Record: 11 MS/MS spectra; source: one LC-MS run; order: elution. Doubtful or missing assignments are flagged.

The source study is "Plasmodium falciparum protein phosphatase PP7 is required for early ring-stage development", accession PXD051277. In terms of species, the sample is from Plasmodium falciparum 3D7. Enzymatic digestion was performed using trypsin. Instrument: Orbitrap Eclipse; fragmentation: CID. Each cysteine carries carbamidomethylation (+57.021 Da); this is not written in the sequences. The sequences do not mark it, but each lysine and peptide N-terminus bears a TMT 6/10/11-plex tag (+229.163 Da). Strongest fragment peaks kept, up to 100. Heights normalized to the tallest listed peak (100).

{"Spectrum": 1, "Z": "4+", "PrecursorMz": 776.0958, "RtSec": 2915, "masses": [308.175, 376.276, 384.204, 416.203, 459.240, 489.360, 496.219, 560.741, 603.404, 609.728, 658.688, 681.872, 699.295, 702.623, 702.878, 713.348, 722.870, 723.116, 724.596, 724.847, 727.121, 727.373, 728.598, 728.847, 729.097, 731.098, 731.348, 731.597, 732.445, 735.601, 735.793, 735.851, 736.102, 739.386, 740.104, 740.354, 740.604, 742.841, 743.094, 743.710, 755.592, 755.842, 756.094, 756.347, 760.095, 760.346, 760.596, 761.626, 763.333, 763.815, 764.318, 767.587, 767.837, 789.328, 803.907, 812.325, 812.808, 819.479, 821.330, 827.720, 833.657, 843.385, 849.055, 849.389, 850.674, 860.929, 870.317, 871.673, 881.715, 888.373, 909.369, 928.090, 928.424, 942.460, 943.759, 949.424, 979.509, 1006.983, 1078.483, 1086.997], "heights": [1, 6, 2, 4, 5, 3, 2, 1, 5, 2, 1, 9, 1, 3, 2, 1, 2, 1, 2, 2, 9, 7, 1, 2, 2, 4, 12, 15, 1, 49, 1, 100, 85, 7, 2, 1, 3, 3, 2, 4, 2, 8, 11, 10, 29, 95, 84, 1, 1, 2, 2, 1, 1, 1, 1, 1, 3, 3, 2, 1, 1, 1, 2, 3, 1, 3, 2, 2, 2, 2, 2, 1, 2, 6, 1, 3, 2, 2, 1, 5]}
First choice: NDRM[+15.9949]S[+79.9663]CEYNEDRNICSENLK - 0.90
Taxon: Plasmodium falciparum
Stretches of unproven order: N1-D2, M4-S5, R12-I14
Ion assignments: b3 2+ at 308.18 | y1 at 376.28 | b5-H3PO4 2+ at 416.20 | b2 at 459.24 | y2 at 489.36 | b6-H3PO4 2+ at 496.22 | b7-H3PO4 2+ at 560.74 | y3 at 603.40 | b7 2+ at 609.73 | y9 2+ at 681.87 | b9-H3PO4 2+ at 699.30 | y4 at 732.45 | y10 2+ at 739.39 | precursor-CH4SO 4+ at 760.10 | precursor-CH4SO 4+ M+1 at 760.35 | precursor-CH4SO 4+ M+2 at 760.60 | b15 3+ at 761.63 | b10-H3PO4 2+ at 763.82 | b10-H3PO4 2+ M+1 at 764.32 | y11 2+ at 803.91 | b10 2+ at 812.81 | y5 at 819.48 | b11-H3PO4 2+ at 821.33 | b17 3+ at 833.66 | y12 2+ at 860.93 | b11 2+ at 870.32 | b18 3+ at 871.67 | y18 3+ at 881.72 | b19 3+ at 909.37 | y13 2+ at 942.46 | y6 at 979.51 | y14 2+ at 1006.98 | y15-NH3 2+ at 1078.48 | y15 2+ at 1087.00

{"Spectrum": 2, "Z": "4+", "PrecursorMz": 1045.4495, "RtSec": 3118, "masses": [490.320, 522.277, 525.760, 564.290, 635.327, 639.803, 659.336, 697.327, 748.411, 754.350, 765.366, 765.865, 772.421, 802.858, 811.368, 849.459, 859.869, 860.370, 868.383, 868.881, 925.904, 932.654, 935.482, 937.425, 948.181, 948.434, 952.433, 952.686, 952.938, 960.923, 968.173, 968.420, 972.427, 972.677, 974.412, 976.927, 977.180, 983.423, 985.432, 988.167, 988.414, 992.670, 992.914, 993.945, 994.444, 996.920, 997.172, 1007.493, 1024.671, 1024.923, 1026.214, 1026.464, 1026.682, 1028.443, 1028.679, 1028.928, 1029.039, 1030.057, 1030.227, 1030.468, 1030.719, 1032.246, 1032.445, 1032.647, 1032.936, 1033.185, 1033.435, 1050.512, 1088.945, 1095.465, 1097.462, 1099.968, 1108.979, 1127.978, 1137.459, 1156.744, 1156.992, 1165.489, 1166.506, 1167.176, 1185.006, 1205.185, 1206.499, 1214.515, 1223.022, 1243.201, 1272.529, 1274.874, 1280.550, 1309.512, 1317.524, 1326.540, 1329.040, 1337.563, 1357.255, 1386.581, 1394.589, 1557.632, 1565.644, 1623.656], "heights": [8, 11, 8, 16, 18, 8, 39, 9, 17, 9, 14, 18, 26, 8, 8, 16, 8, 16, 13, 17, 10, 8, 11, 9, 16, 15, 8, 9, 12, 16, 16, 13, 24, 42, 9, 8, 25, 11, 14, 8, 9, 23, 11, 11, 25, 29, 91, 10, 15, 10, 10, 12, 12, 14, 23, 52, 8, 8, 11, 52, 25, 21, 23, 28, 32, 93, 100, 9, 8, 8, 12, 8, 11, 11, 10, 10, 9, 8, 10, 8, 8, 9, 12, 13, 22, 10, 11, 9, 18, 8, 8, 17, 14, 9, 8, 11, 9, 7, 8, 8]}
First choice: EYHIYDNNNNNDNNNDNNNDNNNNSHTLAFQNR - 0.90
Taxon: Plasmodium falciparum
Stretches of unproven order: E1-Y2, N9-D12, N13-D16, N17-D20, N21-H26, F30-R33
Ion assignments: b2 at 522.28 | b6 2+ at 525.76 | y4 at 564.29 | y5 at 635.33 | b8 2+ at 639.80 | b3 at 659.34 | y6 at 748.41 | y13 2+ at 765.37 | y13 2+ M+1 at 765.87 | b4 at 772.42 | y7 at 849.46 | b12-NH3 2+ at 859.87 | b12-NH3 2+ M+1 at 860.37 | b12 2+ at 868.38 | b12 2+ M+1 at 868.88 | b5 at 935.48 | y17-NH3 2+ at 985.43 | y17 2+ at 993.95 | y17 2+ M+1 at 994.44 | b6 at 1050.51 | y19-NH3 2+ at 1099.97 | y20-NH3 2+ at 1156.99

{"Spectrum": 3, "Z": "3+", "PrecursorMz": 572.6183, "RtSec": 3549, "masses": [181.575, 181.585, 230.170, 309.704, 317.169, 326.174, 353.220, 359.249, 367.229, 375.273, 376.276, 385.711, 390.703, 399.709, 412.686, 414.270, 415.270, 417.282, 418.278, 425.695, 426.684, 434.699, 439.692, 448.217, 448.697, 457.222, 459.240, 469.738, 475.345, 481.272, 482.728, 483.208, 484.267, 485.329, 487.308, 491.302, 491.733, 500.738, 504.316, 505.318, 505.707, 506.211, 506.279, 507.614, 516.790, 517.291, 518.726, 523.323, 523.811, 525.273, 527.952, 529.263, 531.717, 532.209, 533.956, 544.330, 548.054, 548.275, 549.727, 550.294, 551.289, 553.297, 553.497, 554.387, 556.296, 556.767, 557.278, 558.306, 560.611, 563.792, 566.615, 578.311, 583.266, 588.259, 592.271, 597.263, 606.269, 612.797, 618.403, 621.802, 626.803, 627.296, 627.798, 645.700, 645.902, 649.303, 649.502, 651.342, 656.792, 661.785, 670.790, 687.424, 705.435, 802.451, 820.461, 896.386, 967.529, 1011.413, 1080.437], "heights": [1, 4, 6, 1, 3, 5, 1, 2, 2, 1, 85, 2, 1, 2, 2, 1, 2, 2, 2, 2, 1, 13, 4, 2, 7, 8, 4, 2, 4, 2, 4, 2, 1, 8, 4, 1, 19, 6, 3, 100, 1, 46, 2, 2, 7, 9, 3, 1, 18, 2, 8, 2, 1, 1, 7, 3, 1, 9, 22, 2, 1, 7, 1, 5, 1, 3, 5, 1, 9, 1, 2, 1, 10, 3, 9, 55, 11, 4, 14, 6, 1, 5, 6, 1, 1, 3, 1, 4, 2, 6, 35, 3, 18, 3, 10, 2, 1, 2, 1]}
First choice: HNS[+79.9663]TFDSLEK - 0.85; else HNST[+79.9663]FDSLEK - 0.15
Localization is not certain.
Taxon: Plasmodium falciparum
Stretches of unproven order: S3-T4
Ion assignments (best match): cleaved tag at 230.17 | y3 2+ at 309.70 | b4-H3PO4 2+ at 326.17 | y4 2+ at 353.22 | y1-NH3 at 359.25 | b1 at 367.23 | y1 at 376.28 | b5-H3PO4 2+ at 399.71 | b5-H2O 2+ at 439.69 | b5 2+ at 448.70 | b6-H3PO4 2+ at 457.22 | b2 at 481.27 | y6 2+ at 484.27 | y2-H2O at 487.31 | b7-H3PO4 2+ at 500.74 | y2 at 505.32 | b6 2+ at 506.21 | b7 2+ at 549.73 | b3-H3PO4 at 550.29 | b8-H3PO4 2+ at 557.28 | precursor-H2O 3+ at 566.62 | b8-H2O 2+ at 597.26 | b8 2+ at 606.27 | y3 at 618.40 | b9-H3PO4 2+ at 621.80 | b4-H3PO4 at 651.34 | b9-H2O 2+ at 661.79 | b9 2+ at 670.79 | y4-H2O at 687.42 | y4 at 705.44 | y5-H2O at 802.45 | y5 at 820.46 | b5 at 896.39 | y6 at 967.53 | b6 at 1011.41 | b7-H2O at 1080.44

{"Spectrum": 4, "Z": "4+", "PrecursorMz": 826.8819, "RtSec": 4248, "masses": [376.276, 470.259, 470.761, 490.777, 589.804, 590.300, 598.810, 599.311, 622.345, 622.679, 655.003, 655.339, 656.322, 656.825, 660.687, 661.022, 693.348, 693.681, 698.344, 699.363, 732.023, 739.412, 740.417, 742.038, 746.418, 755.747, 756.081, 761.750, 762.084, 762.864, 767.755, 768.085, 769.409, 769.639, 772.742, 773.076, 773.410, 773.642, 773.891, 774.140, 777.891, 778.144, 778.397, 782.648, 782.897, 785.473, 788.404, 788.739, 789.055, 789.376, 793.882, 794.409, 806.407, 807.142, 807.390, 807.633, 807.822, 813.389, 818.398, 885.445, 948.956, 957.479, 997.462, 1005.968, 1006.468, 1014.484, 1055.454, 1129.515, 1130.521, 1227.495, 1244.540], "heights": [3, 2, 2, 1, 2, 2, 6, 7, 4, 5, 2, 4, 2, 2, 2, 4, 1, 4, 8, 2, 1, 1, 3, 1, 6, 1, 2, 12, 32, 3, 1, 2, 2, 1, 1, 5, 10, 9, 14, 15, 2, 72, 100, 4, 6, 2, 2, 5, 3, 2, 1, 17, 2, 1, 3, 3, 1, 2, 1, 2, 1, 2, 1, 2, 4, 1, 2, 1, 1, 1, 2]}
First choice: NNMINS[+79.9663]EDDIKT[+79.9663]DQEYERDK - 0.90
Taxon: Plasmodium falciparum
Stretches of unproven order: N1-D8, I10-T12, Q14-E15, Y16-D19
Ion assignments: y1 at 376.28 | y5 2+ at 470.26 | y7-H2O 2+ at 589.80 | y7-NH3 2+ at 590.30 | y7 2+ at 598.81 | y7 2+ M+1 at 599.31 | y11 3+ at 655.00 | y8 2+ at 656.32 | y8 2+ M+1 at 656.83 | y12 3+ at 693.35 | b6-H3PO4 at 885.45 | b13-H3PO4 2+ at 1005.97 | b13-H3PO4 2+ M+1 at 1006.47 | b7-H3PO4 at 1014.48 | b8-H3PO4 at 1129.52 | b8-H3PO4 M+1 at 1130.52 | b8 at 1227.50 | b9-H3PO4 at 1244.54

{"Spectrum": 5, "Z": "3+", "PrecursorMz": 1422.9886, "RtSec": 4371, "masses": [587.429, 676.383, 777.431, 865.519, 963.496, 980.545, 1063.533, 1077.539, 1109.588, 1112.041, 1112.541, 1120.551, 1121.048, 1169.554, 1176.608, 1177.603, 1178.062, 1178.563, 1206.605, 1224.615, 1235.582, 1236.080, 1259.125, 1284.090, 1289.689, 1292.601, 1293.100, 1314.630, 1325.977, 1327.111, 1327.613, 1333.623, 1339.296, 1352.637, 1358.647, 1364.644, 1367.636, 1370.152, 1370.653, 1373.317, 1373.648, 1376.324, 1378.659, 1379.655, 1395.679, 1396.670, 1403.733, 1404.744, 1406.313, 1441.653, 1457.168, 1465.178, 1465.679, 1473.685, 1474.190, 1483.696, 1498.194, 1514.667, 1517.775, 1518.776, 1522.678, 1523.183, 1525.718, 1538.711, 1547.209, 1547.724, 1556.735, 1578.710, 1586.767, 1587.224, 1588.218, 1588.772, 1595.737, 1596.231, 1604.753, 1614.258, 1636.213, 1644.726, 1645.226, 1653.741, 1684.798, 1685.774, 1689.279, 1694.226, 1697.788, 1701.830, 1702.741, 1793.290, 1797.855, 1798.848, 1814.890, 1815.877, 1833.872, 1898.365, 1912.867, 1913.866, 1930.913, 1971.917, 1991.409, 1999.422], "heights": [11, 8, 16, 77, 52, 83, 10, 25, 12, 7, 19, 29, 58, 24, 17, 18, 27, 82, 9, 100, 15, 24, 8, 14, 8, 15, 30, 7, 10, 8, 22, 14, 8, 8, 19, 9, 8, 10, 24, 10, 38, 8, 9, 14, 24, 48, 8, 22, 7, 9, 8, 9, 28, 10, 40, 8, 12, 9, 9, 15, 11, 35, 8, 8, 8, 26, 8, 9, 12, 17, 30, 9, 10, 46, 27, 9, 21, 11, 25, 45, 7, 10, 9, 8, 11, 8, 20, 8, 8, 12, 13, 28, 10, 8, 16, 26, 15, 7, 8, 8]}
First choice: KYDDENGDEENKDDNNS[+79.9663]NNIVNGETGNEK - 0.99
Taxon: Plasmodium falciparum
Stretches of unproven order: Y2-D3, G7-D8, E9-D13, N15-S17, G23-E24, G26-K29
Ion assignments: b1 at 587.43 | y4 at 676.38 | y5 at 777.43 | b3 at 865.52 | y7 at 963.50 | b4 at 980.55 | y8 at 1077.54 | b5 at 1109.59 | b13-NH3 2+ at 1112.04 | b13 2+ at 1120.55 | b13 2+ M+1 at 1121.05 | b14-NH3 2+ at 1169.55 | y9 at 1176.61 | y9 M+1 at 1177.60 | b14 2+ at 1178.06 | b6-NH3 at 1206.61 | y10 at 1289.69 | b8-NH3 at 1378.66 | b8-NH3 M+1 at 1379.66 | b8 at 1395.68 | y11 at 1403.73 | y23-H3PO4 2+ at 1473.69 | y12 at 1517.78 | y12 M+1 at 1518.78 | y23 2+ at 1522.68 | y23 2+ M+1 at 1523.18 | b21-NH3 2+ at 1587.22 | b21 2+ at 1595.74 | y15-H3PO4 at 1814.89 | y15 at 1912.87 | y15 M+1 at 1913.87

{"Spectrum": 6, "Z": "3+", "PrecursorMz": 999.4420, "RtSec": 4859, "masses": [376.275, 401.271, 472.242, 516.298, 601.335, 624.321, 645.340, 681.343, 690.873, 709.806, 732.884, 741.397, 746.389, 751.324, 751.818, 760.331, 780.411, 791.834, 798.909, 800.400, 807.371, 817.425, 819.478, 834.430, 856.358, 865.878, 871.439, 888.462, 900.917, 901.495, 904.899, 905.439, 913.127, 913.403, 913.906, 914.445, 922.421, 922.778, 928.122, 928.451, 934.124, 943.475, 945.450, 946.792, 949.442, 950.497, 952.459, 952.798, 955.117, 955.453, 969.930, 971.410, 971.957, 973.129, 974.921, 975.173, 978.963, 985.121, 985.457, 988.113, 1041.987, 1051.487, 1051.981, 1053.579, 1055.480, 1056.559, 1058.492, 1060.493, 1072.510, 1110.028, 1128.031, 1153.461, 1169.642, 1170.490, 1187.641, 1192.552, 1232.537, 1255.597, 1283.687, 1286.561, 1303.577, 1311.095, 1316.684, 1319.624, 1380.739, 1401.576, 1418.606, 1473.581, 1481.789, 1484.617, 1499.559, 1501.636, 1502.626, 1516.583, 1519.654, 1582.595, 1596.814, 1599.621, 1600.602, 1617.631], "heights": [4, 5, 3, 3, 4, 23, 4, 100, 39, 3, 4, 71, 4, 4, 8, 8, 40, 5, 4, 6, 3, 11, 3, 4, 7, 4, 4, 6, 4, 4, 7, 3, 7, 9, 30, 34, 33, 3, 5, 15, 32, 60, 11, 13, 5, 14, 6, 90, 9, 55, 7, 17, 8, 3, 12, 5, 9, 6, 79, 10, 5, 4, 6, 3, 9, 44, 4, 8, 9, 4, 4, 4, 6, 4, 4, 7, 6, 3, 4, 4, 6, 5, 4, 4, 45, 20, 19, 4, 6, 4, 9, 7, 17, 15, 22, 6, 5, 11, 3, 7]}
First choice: VSNM[+15.9949]EMHS[+79.9663]NNIENIS[+79.9663]NCIQK - 0.35; else VSNMEM[+15.9949]HS[+79.9663]NNIENIS[+79.9663]NCIQK - 0.20
Localization is not certain.
Ion assignments (best match): y1 at 376.28 | b11 2+ at 791.83 | b12-H3PO4 2+ at 807.37 | b12 2+ at 856.36 | b14 2+ at 969.93 | y6 at 1058.49 | y8-H3PO4 at 1187.64 | y9-H3PO4 at 1316.68

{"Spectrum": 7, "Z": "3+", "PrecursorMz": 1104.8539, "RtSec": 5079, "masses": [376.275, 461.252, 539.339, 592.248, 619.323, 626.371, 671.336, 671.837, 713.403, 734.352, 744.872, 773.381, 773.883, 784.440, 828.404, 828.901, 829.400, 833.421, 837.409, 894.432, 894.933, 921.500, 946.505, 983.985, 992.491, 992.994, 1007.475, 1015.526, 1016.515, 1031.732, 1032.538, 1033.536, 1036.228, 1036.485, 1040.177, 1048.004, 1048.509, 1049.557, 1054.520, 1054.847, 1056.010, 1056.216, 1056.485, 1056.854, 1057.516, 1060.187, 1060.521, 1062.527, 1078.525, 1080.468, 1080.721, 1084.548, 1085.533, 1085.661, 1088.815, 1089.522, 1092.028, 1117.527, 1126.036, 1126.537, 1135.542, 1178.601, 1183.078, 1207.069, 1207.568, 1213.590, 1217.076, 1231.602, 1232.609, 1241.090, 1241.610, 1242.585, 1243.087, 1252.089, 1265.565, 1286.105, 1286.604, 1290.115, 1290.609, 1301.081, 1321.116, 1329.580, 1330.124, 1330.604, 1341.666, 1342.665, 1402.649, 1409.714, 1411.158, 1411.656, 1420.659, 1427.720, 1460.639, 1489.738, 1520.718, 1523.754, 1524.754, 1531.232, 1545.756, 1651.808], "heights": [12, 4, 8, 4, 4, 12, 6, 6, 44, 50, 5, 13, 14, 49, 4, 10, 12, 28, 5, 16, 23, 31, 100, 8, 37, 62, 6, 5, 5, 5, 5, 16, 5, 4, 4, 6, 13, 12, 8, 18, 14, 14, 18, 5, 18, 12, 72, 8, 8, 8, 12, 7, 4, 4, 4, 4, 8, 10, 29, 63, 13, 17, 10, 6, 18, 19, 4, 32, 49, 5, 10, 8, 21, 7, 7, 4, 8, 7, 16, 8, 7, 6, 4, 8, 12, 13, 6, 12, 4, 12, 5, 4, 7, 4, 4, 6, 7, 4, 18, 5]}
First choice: SNTSDVLSS[+79.9663]EPVNQGFYEQHASSYK - 0.95
Taxon: Plasmodium falciparum
Stretches of unproven order: S1-S4, S9-E10, P11-V12
Ion assignments: y1 at 376.28 | y6 2+ at 461.25 | y2 at 539.34 | b4 at 619.32 | y3 at 626.37 | y9 2+ at 671.34 | y9 2+ M+1 at 671.84 | y4 at 713.40 | b5 at 734.35 | y10 2+ at 744.87 | y11 2+ at 773.38 | y11 2+ M+1 at 773.88 | y5 at 784.44 | y12-H2O 2+ at 828.40 | y12-NH3 2+ at 828.90 | y12-NH3 2+ M+1 at 829.40 | b6 at 833.42 | y12 2+ at 837.41 | y13 2+ at 894.43 | y13 2+ M+1 at 894.93 | y6 at 921.50 | b7 at 946.51 | y15-NH3 2+ at 983.99 | y15 2+ at 992.49 | y15 2+ M+1 at 992.99 | b8-H2O at 1015.53 | b8-NH3 at 1016.52 | y7-NH3 at 1032.54 | b8 at 1033.54 | y16-H2O 2+ at 1048.00 | y16-NH3 2+ at 1048.51 | y7 at 1049.56 | y8 at 1178.60 | b10-H3PO4 at 1231.60 | b10-H3PO4 M+1 at 1232.61 | y20 2+ at 1290.12 | y20 2+ M+1 at 1290.61 | b10 at 1329.58 | y9 at 1341.67 | y9 M+1 at 1342.67 | b12-H3PO4 at 1427.72 | b24-NH3 2+ at 1460.64 | y11 at 1545.76

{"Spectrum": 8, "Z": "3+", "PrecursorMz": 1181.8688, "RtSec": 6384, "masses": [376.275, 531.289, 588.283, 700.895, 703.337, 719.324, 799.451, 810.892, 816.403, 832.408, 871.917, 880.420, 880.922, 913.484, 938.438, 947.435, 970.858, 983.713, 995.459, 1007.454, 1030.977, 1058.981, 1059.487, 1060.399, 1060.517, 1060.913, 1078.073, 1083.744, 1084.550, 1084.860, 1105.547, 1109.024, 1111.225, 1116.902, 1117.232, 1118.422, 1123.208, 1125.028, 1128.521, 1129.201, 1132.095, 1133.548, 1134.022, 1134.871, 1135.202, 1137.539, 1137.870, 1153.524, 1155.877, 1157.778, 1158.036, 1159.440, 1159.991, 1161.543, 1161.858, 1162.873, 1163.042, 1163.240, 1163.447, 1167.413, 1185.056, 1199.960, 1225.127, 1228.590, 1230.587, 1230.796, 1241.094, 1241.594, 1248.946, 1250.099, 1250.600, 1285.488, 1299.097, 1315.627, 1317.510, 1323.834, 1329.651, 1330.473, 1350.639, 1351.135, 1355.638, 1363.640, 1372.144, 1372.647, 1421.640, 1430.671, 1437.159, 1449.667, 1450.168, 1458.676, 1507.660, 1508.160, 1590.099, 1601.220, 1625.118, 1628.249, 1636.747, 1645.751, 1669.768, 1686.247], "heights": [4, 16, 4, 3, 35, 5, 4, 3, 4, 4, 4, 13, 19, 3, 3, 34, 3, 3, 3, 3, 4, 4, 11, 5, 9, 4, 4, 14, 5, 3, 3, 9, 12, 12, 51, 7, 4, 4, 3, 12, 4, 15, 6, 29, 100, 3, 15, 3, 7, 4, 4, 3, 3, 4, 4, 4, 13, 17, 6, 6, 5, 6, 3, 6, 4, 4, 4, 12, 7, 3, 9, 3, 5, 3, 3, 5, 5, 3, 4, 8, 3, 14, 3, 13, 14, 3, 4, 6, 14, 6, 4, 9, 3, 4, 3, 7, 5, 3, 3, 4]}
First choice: DNEMLDITS[+79.9663]VGANDEYKYEDGDNLER - 0.70; else DNEMLDIT[+79.9663]SVGANDEYKYEDGDNLER - 0.30
Localization is not certain.
Taxon: Plasmodium falciparum
Ion assignments (best match): y4 at 531.29 | b3 at 588.28 | y6 at 703.34 | b4 at 719.32 | b5 at 832.41 | y12 2+ at 880.42 | y12 2+ M+1 at 880.92 | b6 at 947.44 | y16 2+ at 1058.98 | y16 2+ M+1 at 1059.49 | b7 at 1060.52 | b9-H3PO4 at 1230.59 | b18-H3PO4 2+ at 1250.10 | b18-H3PO4 2+ M+1 at 1250.60 | b18 2+ at 1299.10 | b10-H3PO4 at 1329.65 | b20-H3PO4 2+ at 1372.14

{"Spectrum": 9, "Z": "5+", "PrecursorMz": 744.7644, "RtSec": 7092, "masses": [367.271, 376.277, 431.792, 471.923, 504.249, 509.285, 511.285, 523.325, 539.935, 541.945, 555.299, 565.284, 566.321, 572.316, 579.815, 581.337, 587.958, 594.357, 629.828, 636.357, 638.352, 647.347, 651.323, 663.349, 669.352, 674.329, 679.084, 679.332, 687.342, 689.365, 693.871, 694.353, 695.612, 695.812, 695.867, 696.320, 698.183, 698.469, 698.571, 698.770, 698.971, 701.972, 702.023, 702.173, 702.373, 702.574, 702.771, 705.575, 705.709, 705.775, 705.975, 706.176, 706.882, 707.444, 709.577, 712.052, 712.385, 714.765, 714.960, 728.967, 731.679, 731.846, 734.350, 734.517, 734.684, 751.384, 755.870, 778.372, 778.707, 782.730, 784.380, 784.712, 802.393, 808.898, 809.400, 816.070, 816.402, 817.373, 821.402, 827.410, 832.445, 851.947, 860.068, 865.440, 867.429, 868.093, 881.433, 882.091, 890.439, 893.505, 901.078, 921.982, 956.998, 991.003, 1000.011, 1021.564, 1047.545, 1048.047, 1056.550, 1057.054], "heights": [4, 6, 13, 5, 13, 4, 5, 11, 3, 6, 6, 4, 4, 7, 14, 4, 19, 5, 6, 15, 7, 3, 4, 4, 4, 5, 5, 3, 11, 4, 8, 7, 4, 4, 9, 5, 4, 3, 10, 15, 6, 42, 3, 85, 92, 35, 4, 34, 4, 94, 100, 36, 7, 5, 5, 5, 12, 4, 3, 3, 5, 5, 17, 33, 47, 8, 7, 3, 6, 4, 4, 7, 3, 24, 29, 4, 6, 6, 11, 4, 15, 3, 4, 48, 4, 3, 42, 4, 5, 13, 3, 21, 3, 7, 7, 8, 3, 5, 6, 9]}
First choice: HNIIGEQHLDDDLLSS[+79.9663]IHDDNS[+79.9663]EKK - 0.55; else HNIIGEQHLDDDLLS[+79.9663]SIHDDNS[+79.9663]EKK - 0.45
Localization is not certain.
Taxon: Plasmodium falciparum
Ion assignments (best match): y2 2+ at 367.27 | y1 at 376.28 | y3 2+ at 431.79 | y8 3+ at 504.25 | b7 2+ at 511.29 | y5-H3PO4 2+ at 523.33 | y9 3+ at 541.95 | y5 2+ at 572.32 | b8 2+ at 579.82 | b3 at 594.36 | y6 2+ at 629.83 | b9 2+ at 636.36 | y7-H3PO4 2+ at 638.35 | y7 2+ at 687.34 | b10 2+ at 693.87 | y8-H3PO4 2+ at 706.88 | b4 at 707.44 | b11 2+ at 751.38 | y8 2+ at 755.87 | b12 2+ at 808.90 | b12 2+ M+1 at 809.40 | b13 2+ at 865.44 | y11-H3PO4 2+ at 890.44 | b6 at 893.51 | b14 2+ at 921.98 | b16-H3PO4 2+ at 1000.01 | b7 at 1021.56 | b17-H3PO4 2+ at 1056.55 | b17-H3PO4 2+ M+1 at 1057.05

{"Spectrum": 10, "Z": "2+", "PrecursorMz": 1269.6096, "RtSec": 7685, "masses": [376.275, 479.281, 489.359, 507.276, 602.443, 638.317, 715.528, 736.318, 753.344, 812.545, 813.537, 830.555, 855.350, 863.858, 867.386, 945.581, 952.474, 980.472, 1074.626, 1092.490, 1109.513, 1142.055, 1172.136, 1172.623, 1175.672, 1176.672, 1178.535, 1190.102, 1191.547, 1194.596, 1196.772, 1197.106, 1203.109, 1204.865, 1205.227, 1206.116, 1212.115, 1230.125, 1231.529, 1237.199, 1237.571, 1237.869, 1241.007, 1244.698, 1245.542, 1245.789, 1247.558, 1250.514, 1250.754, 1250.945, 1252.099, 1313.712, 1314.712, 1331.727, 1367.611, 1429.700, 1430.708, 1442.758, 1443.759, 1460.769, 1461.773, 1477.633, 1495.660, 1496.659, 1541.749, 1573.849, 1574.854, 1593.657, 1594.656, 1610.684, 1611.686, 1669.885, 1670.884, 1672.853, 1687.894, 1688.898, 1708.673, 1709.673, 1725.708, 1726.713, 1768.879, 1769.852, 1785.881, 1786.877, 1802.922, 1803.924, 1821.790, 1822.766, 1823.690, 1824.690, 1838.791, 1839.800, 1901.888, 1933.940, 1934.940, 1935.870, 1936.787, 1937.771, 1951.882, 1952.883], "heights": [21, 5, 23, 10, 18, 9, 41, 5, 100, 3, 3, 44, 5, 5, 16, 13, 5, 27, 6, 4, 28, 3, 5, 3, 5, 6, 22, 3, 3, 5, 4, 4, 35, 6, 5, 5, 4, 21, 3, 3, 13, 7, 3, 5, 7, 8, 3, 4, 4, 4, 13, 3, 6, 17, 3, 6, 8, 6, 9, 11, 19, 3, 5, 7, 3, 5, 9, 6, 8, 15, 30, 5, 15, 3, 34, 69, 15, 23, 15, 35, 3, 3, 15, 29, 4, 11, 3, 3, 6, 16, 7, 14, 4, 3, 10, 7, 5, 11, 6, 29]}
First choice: NYMDNLESS[+79.9663]TEDDIIIK - 0.50; else NYMDNLES[+79.9663]STEDDIIIK - 0.45
Localization is not certain.
Taxon: Plasmodium falciparum
Ion assignments (best match): y1 at 376.28 | a2 at 479.28 | y2 at 489.36 | b2 at 507.28 | y3 at 602.44 | b3 at 638.32 | y4 at 715.53 | b4-NH3 at 736.32 | b4 at 753.34 | y5-H2O at 812.55 | y5 at 830.56 | b5 at 867.39 | y6 at 945.58 | a6 at 952.47 | b6 at 980.47 | y7 at 1074.63 | b7-NH3 at 1092.49 | b7 at 1109.51 | y8 at 1175.67 | y8 M+1 at 1176.67 | b8-H2O at 1178.54 | y9-H3PO4 at 1244.70 | y10-H3PO4 at 1331.73 | y10 at 1429.70 | y10 M+1 at 1430.71 | y11-H3PO4 at 1460.77 | b11-H3PO4 at 1495.66 | b11-H3PO4 M+1 at 1496.66 | y12-H3PO4 at 1573.85 | y12-H3PO4 M+1 at 1574.85 | b12-H3PO4 at 1610.68 | y13-H3PO4 at 1687.89 | b12 at 1708.67 | b12 M+1 at 1709.67 | b13-H3PO4 at 1725.71 | y13 at 1785.88 | y13 M+1 at 1786.88 | y14-H3PO4 at 1802.92 | b13 at 1823.69 | b14-H3PO4 at 1838.79 | b14-H3PO4 M+1 at 1839.80 | b14 at 1936.79 | b15-H3PO4 at 1951.88

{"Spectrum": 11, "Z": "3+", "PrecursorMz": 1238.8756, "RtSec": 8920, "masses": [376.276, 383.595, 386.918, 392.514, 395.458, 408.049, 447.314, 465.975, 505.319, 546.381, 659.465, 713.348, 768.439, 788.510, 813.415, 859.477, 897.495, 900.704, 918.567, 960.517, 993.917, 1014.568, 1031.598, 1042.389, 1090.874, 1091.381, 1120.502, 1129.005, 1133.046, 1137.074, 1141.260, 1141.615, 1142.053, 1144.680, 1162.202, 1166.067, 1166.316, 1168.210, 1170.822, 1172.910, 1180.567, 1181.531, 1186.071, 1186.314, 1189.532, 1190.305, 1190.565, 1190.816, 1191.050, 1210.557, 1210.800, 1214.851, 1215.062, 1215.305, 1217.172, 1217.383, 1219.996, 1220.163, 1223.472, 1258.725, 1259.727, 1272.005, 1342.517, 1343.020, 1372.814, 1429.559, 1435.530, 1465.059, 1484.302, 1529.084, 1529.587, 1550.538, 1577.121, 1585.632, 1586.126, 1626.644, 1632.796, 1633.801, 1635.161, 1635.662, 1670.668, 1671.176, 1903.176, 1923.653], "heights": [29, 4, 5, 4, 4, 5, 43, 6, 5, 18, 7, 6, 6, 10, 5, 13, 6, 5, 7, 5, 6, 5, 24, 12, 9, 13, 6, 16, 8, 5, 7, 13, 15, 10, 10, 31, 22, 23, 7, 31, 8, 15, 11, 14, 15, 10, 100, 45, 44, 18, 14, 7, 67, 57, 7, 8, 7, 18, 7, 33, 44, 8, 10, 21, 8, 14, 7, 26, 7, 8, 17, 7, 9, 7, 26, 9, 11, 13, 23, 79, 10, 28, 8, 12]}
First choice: GLDY[+79.9663]DDTDDDDDEEEEYINLNEELVAK - 0.65; else GLDYDDT[+79.9663]DDDDDEEEEYINLNEELVAK - 0.25
Localization is not certain.
Taxon: Plasmodium falciparum
Ion assignments (best match): y1 at 376.28 | y2 at 447.31 | y3 at 546.38 | y4 at 659.47 | y5 at 788.51 | y7-NH3 at 1014.57 | y7 at 1031.60 | y8 at 1144.68 | y9 at 1258.73 | y9 M+1 at 1259.73